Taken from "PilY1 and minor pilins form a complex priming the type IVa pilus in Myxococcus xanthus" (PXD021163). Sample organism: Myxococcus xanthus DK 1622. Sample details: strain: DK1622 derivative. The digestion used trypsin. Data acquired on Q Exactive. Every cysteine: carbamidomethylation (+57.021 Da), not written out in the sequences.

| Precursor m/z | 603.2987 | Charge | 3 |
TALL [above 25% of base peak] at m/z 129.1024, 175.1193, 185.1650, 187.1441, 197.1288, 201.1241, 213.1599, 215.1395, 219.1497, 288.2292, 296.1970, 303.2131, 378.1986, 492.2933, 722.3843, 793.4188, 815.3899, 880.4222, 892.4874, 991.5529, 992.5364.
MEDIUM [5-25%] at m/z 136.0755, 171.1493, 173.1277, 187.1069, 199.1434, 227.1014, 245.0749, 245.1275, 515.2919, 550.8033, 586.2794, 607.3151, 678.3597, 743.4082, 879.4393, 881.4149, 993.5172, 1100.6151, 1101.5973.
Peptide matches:
- IRVDSEDISDADFGLR: 90%
Chemical formula: C76H122N22O29
Calculated monoisotopic mass: 1806.8748 Da
Mass error: -0.3 ppm
Neutral mass: 1806.874 Da
Order not fixed by the main ion series: I1-D7, S9-D10, F13-L15
Peak annotations:
b7: 815.3899
y1: 175.1193
y8: 880.4222
y4: 492.2933
y6: 678.3597
y9: 993.5172
y5: 607.3151